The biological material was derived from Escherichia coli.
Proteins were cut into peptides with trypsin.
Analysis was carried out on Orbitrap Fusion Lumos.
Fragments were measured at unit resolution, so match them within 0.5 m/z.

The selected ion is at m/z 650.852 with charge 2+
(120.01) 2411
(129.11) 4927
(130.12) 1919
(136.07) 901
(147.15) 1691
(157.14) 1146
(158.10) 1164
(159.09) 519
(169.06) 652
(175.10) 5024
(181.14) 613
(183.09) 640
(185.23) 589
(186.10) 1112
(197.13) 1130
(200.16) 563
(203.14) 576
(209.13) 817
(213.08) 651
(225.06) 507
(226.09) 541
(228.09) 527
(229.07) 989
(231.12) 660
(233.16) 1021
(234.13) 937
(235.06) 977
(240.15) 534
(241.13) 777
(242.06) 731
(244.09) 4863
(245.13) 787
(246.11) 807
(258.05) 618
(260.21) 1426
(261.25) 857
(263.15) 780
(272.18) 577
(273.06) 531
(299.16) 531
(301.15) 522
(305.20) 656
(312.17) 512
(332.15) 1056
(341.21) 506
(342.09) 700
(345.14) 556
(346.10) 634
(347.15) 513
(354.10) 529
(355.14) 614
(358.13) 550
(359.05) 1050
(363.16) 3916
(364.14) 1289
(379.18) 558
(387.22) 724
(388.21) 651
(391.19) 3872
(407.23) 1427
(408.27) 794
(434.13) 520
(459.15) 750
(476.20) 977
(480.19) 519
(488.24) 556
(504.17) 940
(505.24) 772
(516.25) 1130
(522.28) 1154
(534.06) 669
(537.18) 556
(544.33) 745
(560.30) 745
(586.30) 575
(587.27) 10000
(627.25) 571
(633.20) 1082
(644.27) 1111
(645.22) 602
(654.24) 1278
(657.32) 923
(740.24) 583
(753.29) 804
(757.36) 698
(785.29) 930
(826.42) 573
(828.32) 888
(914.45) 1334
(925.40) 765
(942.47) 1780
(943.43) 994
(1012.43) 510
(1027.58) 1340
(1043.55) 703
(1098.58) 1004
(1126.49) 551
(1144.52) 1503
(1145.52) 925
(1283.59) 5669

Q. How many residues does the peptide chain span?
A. Length: 11 residues.

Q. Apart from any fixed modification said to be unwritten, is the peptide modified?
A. Modifications to report: none.

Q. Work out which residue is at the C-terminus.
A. The residue is arginine (R).

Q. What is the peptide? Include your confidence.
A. RTEEQLANIAR (prob. 0.99)

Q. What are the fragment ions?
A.
129.11 → a1
157.14 → y1-H2O
158.10 → y1-NH3
175.10 → y1
228.09 → y2-H2O
229.07 → y2-NH3
240.15 → b2-H2O
241.13 → b2-NH3
246.11 → y2
258.05 → b2
341.21 → y3-H2O
359.05 → a3 or y3
387.22 → b3
488.24 → a4
516.25 → b4
522.28 → y9^2
544.33 → y5
627.25 → b5-NH3
644.27 → b5
645.22 → b5 M+1
657.32 → y6
740.24 → b6-NH3
757.36 → b6
785.29 → y7
828.32 → b7
914.45 → y8
925.40 → b8-NH3
942.47 → b8
943.43 → b8 M+1
1027.58 → a9
1043.55 → y9
1098.58 → a10
1144.52 → y10
1145.52 → y10 M+1

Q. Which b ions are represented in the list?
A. b2, b3, b4, b5, b6, b7 and b8.